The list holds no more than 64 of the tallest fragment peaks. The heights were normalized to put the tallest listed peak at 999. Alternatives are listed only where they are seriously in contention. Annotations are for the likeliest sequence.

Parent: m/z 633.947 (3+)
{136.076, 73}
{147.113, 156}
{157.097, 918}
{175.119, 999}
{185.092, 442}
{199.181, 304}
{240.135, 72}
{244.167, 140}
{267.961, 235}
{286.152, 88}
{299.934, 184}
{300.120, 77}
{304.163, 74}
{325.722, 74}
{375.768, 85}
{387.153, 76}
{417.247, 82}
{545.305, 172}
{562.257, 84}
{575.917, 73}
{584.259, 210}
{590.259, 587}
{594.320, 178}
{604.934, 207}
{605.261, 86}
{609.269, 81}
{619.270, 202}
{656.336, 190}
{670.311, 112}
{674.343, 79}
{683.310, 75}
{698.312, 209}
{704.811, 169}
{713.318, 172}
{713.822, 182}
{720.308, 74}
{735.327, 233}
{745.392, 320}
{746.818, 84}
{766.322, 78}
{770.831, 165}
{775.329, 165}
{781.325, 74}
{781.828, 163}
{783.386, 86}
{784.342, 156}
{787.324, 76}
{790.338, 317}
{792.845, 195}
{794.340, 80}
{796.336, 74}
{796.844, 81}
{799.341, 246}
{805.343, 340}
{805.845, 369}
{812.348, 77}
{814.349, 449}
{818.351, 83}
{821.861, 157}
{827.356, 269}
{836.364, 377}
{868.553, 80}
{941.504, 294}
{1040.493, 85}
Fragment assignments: -
What it could be: not identified
Precursor neutral mass: 1898.819 Da

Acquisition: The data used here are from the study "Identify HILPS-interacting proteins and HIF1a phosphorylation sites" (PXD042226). The sample was obtained from Homo sapiens. Experimental condition: material: in vitro kinase reaction (recombinant GST-HIF1a); treatment: kinase: PLK1 K82R (kinase-dead control). For digestion, trypsin was used. The measurements used Q Exactive as the mass spectrometer and HCD for fragmentation.